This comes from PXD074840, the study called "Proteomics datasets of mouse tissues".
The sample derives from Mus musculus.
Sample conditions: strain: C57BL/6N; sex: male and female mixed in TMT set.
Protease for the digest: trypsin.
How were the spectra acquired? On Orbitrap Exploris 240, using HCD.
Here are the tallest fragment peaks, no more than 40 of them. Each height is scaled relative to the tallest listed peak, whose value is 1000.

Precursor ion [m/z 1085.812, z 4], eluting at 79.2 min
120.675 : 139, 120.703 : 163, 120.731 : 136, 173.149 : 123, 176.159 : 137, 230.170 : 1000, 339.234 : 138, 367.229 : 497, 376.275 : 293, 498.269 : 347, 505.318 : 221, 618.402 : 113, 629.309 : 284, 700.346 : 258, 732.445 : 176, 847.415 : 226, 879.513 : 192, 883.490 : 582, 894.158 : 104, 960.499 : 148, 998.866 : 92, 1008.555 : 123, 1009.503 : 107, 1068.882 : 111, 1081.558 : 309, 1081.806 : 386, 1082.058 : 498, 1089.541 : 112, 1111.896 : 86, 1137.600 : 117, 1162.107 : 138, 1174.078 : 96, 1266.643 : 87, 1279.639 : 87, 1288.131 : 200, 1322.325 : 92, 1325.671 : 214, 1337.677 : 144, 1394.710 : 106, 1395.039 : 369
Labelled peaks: y1 +K(tmt) = 376.275, y2 +E = 505.318, y3 +I = 618.402, y4 +N = 732.445, y5 +F = 879.513, y6 +E = 1008.555, y7 +E = 1137.600, y8 +E = 1266.643, y9 +A = 1337.677, y11 2+ +AK(tmt) = 883.490, y16 2+ = 1162.107, y17 3+ +K(tmt) = 894.158, y20 3+ +ANE = 998.866, b1 +(tmt)-H = 367.229, b2 +M = 498.269, b3 +M = 629.309, b4 +A = 700.346, b5 +F = 847.415, b6 +I = 960.499, b7 +E = 1089.541, b16 2+ = 1174.078, b18 2+ +ID = 1288.131, b28 3+ = 1322.325, a1 = 339.234, prec-NH3 4+ = 1081.558, cleaved tag = 230.170, prec-NH3 4+ M+1 = 1081.806, prec-NH3 4+ M+2 = 1082.058
Candidate: (tmt)-HMMAFIEQEANEK(tmt)AEEIDAK(tmt)AEEEFNIEK(tmt)
Probability correct: 0.99
Modified residues: a TMT 6/10/11-plex tag on the N-terminus, a TMT 6/10/11-plex tag on K13, a TMT 6/10/11-plex tag on K20 and a TMT 6/10/11-plex tag on K29; Calculated mass: 4339.2164 Da; Bond coverage: 21 of 28